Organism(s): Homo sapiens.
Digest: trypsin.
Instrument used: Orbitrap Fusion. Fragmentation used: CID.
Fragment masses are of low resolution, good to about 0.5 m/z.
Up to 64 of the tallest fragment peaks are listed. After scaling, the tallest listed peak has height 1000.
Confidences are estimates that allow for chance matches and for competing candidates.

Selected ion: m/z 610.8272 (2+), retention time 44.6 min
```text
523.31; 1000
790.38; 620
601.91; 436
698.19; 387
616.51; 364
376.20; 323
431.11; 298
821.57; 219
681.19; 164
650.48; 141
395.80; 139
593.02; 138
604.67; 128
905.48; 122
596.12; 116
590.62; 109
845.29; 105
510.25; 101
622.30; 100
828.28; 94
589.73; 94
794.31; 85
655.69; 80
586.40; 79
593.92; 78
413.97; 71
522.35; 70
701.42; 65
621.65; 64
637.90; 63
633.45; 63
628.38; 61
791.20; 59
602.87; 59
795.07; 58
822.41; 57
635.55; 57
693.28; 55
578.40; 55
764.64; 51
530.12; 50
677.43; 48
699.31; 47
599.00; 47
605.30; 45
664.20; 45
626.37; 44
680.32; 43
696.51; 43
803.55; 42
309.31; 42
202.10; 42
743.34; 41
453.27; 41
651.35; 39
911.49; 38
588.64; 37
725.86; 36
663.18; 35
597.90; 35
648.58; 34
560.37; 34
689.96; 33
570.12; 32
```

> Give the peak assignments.
202.10  b_2
376.20  y_1
395.80  y_5²⁺
413.97  b_4-NH3
431.11  b_4
510.25  y_7²⁺ or b_5-H2O
523.31  y_2
601.91  precursor-H2O²⁺
605.30  y_3-NH3
622.30  y_3
680.32  b_7-H2O
681.19  b_7-NH3
693.28  y_4
698.19  b_7
699.31  b_7+i
790.38  y_5
791.20  y_5+i
828.28  b_8-NH3
845.29  b_8
905.48  y_6

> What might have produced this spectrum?
NSNDPAVFK[TMT6plex] (very high)

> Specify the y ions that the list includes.
y1, y2, y3, y4, y5 and y6.